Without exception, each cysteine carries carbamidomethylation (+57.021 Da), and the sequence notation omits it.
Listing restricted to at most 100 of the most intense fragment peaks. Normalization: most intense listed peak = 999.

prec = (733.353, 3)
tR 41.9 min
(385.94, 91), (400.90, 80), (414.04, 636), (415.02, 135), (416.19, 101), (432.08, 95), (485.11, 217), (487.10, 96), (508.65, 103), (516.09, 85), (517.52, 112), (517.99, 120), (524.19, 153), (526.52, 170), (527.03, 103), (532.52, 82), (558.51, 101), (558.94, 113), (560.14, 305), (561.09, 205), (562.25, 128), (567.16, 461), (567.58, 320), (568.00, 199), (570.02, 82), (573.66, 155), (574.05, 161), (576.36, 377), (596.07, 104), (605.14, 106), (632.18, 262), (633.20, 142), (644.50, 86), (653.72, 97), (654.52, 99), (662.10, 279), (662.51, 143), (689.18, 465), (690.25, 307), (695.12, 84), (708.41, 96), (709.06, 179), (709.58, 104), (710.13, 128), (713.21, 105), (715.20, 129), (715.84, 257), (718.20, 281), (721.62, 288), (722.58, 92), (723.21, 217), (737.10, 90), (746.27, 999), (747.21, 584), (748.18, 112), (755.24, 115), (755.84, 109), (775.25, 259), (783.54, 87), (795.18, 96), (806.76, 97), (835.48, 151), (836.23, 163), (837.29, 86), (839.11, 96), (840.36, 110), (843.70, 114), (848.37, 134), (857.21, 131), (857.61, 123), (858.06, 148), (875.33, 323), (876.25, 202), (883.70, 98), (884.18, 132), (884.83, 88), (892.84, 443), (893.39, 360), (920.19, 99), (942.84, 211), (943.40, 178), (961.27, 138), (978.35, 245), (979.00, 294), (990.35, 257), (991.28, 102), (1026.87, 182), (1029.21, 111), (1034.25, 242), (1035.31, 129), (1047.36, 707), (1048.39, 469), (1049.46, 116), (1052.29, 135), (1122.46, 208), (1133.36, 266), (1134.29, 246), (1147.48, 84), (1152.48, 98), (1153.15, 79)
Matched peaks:
746.27 y(8)
1047.36 y(11)
414.04 y(4)
747.21 y(8) iso1
1048.39 y(11) iso1
689.18 y(7)
567.16 b(11)-H2O++
892.84 b(18)++
576.36 b(11)++
875.33 y(9)
632.18 y(6)
990.35 y(10)
978.35 y(20)++
723.21 b(7)
485.11 y(5)
942.84 y(19)++
876.25 y(9) iso1
573.66 y(12)++
524.19 y(11)++
835.48 y(17)++
633.20 y(6) iso1
415.02 y(4) iso1
1052.29 b(10)
857.21 b(17)++
755.24 b(15)++
991.28 y(10) iso1
806.76 y(16)++
Candidates:
1. ELASQGHNTNVGDEGGFAPGLK 0.99
Mods: none
Theoretical neutral mass: 2197.0400 Da
Intensity explained: 44%
Neutral mass: 2197.037 Da
Residues whose order the peaks leave open: E1-L2, S4-Q5, N8-N10, P19-K22

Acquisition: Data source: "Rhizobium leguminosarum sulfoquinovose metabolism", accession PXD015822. Species sampled: Rhizobium cf. leguminosarum. Sample details: material: whole cell lysate; treatment: sulfoquinovose. Proteolysis: trypsin. MS/MS on LTQ Orbitrap Elite, fragmentation by CID. Fragment tolerance: 0.5 m/z.